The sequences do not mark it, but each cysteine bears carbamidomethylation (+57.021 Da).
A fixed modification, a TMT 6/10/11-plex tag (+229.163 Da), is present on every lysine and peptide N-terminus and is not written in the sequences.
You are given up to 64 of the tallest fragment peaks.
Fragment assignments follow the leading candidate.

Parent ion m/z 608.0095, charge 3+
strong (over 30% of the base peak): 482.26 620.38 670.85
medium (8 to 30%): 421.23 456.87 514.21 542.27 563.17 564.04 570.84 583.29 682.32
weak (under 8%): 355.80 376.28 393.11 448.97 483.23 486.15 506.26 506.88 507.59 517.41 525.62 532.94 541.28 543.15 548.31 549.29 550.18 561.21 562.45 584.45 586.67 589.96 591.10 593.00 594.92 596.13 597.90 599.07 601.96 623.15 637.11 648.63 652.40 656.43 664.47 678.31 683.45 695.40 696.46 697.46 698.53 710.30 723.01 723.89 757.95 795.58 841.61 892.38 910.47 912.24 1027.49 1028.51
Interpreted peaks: 421.23 [b7^2], 456.87 [b8^2], 482.26 [y4], 483.23 [y4 iso1], 514.21 [b9^2], 542.27 [b4], 543.15 [b4 iso1], 570.84 [b10^2], 583.29 [y5], 584.45 [y5 iso1], 620.38 [b11^2], 670.85 [b12^2], 682.32 [y6 or a6], 910.47 [y8], 1027.49 [b9], 1028.51 [b9 iso1]
Putative IDs:
  GSPAPAMADLVTPPLR [0.99]
Chemical formula: C78[13C]4H137N20[15N]O23S | Calculated mass: 1821.0021 Da | Precursor error: +2.5 ppm | Organism: Paratrimastix pyriformis

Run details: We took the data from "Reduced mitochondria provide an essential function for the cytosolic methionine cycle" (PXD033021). The sample derives from Paratrimastix pyriformis. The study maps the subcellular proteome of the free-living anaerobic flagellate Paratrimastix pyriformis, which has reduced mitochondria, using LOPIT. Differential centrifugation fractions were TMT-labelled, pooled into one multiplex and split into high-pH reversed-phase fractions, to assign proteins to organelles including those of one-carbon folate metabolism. Sample details: material: cells; tmt channels: differential centrifugation subcellular fractions (LOPIT). Proteins were cut into peptides with trypsin. Peptides were fragmented with CID and the spectra were recorded on Orbitrap Fusion. Fragment masses are of low resolution, good to about 0.5 m/z.